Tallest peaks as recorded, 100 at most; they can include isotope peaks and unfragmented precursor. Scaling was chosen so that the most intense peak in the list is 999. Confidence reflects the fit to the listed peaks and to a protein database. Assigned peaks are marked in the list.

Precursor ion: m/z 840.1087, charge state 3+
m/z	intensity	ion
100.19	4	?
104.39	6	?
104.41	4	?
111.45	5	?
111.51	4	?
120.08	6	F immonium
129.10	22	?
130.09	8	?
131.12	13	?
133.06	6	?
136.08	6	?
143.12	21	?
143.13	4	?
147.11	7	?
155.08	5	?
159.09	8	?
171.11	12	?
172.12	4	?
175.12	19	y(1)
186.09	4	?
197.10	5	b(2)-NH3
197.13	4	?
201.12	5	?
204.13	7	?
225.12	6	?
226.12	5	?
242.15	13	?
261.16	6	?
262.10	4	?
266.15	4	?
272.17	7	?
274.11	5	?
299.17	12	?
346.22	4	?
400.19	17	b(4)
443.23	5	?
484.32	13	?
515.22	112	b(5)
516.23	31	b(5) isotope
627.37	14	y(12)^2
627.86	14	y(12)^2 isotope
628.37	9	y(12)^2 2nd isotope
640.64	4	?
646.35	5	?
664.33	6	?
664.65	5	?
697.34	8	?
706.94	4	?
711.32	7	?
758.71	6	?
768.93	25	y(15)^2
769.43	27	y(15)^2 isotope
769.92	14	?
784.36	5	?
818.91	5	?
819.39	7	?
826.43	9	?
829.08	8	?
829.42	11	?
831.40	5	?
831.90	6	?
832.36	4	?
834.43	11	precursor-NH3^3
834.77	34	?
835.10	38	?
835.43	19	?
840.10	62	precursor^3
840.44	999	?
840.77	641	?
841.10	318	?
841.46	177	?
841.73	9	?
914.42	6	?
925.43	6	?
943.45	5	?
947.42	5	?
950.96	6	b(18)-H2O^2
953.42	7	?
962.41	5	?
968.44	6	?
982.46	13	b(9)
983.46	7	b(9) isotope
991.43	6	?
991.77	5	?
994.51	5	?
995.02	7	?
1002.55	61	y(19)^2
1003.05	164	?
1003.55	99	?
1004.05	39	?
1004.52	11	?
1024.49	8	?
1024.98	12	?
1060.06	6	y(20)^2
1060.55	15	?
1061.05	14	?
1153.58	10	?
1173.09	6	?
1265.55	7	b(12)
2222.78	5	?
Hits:
- GRADDPQLEAPDRFGGVHAVLAAR - tentative, 60%
Measured neutral mass: 2517.304 Da

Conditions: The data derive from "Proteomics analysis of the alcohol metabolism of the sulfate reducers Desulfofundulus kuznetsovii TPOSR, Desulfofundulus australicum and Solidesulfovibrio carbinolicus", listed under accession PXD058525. Mid-exponential cells pelleted, sonicated, reduced (DTT), urea-denatured, acrylamide-alkylated, protein aggregation capture on magnetic beads, on-bead trypsin digestion, C8 cleanup; label-free nLC-MS/MS on Orbitrap Exploris 480. Sample conditions: material: cells; genotype: wild type; treatment: electron donor: methanol; dose: 20 mM; medium: sulfate basal medium with cobalt and vitamin B12; time: mid-exponential phase. The protein sample was treated with trypsin for digestion. Instrument: Orbitrap Exploris 480 (fragmentation by HCD).